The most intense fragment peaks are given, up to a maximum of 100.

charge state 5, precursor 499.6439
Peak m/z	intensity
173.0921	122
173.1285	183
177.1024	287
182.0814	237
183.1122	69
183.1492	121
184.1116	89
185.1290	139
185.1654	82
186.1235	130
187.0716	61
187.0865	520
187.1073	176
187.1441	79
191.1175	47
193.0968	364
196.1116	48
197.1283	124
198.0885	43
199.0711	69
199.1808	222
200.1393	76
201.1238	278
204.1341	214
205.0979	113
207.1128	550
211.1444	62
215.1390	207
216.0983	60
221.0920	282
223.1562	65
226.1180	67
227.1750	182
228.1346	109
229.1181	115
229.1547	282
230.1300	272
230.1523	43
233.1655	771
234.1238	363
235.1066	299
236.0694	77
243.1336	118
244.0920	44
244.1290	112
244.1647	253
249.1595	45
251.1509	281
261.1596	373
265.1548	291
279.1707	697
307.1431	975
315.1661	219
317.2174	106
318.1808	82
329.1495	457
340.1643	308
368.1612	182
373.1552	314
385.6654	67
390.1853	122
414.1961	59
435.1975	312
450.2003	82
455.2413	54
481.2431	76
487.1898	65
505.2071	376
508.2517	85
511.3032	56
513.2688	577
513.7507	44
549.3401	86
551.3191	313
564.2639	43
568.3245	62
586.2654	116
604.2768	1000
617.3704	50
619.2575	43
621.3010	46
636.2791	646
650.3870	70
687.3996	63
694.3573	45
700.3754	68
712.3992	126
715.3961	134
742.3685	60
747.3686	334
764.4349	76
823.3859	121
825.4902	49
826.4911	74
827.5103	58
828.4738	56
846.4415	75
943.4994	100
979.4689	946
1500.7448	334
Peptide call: unidentified
Neutral mass: 2493.183 Da

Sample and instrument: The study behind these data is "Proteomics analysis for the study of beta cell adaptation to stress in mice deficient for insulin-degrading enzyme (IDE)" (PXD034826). The sample comes from Mus musculus. Protease used: trypsin. What were the spectra measured on? timsTOF. Fragments with a clear isotope pattern were recalculated as singly charged ions.